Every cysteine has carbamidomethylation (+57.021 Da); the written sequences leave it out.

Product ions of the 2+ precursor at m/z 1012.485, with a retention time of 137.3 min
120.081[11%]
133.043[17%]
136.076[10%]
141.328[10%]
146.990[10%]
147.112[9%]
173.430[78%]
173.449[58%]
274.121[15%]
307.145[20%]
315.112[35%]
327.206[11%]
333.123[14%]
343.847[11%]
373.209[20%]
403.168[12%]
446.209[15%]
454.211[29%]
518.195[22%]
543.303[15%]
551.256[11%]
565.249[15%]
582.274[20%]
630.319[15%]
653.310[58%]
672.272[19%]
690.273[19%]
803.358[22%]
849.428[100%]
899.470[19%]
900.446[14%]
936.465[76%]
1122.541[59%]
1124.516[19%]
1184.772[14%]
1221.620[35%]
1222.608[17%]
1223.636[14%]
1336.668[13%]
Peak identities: immonium F (120.081) | immonium C(cam) (133.043) | y1 (147.112) | CL internal (274.121) | y2 (307.145) | b3-H2O (315.112) | b3 (333.123) | CLE internal (403.168) | b4 (446.209) | y3 (454.211) | CLED internal (518.195) | y4-NH3 (565.249) | y4 (582.274) | y5 (653.310) | b6-H2O (672.272) | b6 (690.273) | b7 (803.358) | y7 (849.428) | y8 (936.465) | y9 (1122.541) | y10 (1221.620)
Proposed sequence: ATCLEDLVWSPVAQFCK
ID confidence: secure, 99%
Runners-up: none found
Modified residues: only the fixed ones
Share of listed intensity explained: 64%
Bond coverage: 12 of 16
Protein: Complement decay-accelerating factor, GPI-anchored (Cd55, Q61475)
Position in protein: 143-159
Species: Mus musculus
Residues whose order the peaks leave open: A1-C3, E5-D6, P11-V12

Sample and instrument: This sample is of Mus musculus origin. Conditions of this sample: material: testis lysate; treatment: SLX/SLXL1 antibody immunoprecipitation. The digesting enzyme was trypsin. The data were collected using HCD fragmentation.